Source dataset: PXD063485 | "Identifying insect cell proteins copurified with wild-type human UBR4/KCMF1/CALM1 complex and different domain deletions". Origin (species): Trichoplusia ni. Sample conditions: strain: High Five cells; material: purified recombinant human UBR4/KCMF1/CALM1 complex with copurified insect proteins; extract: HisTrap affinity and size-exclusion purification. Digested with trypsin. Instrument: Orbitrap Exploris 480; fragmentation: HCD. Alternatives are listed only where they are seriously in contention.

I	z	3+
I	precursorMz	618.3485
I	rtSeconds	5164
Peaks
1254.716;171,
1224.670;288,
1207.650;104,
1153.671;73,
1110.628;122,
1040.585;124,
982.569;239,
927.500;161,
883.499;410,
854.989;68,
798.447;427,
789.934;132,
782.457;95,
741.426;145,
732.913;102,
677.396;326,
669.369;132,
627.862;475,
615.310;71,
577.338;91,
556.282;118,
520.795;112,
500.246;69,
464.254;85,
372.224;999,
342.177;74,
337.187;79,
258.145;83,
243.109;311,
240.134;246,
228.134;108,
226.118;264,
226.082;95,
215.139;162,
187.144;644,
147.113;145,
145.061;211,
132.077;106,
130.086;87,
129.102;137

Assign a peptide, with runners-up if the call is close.
(carb)-TINQVTLLGRVGADPQK - highly likely

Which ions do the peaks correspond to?
147.113 [y1], 372.224 [y3], 615.310 [y6], 927.500 [y9], 464.254 [y9(2+)], 1040.585 [y10], 520.795 [y10(2+)], 1153.671 [y11], 577.338 [y11(2+)], 1254.716 [y12], 627.862 [y12(2+)], 677.396 [y13(2+)], 741.426 [y14(2+)], 798.447 [y15(2+)], 854.989 [y16(2+)], 145.061 [b1], 258.145 [b2], 500.246 [b4], 789.934 [b15(2+)], 129.102 [y1-H2O], 130.086 [y1-NH3], 732.913 [y14-NH3(2+)], 240.134 [b2-H2O], 187.144 [int. TL-CO], 215.139 [int. TL], 226.118 [int. PQ], 228.134 [int. IN], 243.109 [int. NQ], 342.177 [int. NQV]

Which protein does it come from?
Single-stranded DNA-binding protein, mitochondrial (LOC113508427, A0A7E5X262), residues 35 to 51.

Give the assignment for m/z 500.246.
m/z 500.246, ion b4, the first 4 residues (TINQ), charge 1+.